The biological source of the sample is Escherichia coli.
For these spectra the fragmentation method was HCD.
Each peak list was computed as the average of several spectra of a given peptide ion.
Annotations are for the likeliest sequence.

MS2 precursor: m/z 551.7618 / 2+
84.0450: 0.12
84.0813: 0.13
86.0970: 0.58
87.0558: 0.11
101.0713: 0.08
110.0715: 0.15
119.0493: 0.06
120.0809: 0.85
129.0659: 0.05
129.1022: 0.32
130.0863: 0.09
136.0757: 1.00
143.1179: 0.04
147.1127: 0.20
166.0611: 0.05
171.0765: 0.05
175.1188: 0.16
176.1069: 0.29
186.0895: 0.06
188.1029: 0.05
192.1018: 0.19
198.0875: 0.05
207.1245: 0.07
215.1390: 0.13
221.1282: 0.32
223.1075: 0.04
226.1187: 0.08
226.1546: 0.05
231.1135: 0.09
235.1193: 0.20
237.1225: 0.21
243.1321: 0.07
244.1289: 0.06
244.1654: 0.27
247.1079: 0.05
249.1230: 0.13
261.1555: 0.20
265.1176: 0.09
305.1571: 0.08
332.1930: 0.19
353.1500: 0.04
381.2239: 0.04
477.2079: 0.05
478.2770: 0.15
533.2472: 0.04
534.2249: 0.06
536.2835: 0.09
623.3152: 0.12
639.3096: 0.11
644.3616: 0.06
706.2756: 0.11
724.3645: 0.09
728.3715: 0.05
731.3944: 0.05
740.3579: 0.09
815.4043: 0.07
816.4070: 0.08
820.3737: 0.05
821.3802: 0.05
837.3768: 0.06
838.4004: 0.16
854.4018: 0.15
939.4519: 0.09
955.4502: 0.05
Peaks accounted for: 84.0813: imm K-NH3, 87.0558: imm N, 120.0809: imm F, 129.1022: y1-H2O, 130.0863: y1-NH3, 147.1127: y1, 221.1282: a2, 231.1135: b2-H2O, 244.1289: y2-NH3, 249.1230: b2, 261.1555: y2, 332.1930: y3, 534.2249: b5-NH3, 639.3096: y6, 740.3579: y7, 837.3768: y8-NH3, 854.4018: y8, 955.4502: y9
Top hit: FTNTSG[Oxidation]FANK
Estimated confidence: 99%
Elemental formula: C48H71N13O17
Calculated monoisotopic mass: 1101.5091 Da
Explained intensity: 36%
Bond coverage: 7 of 9
Species: Escherichia coli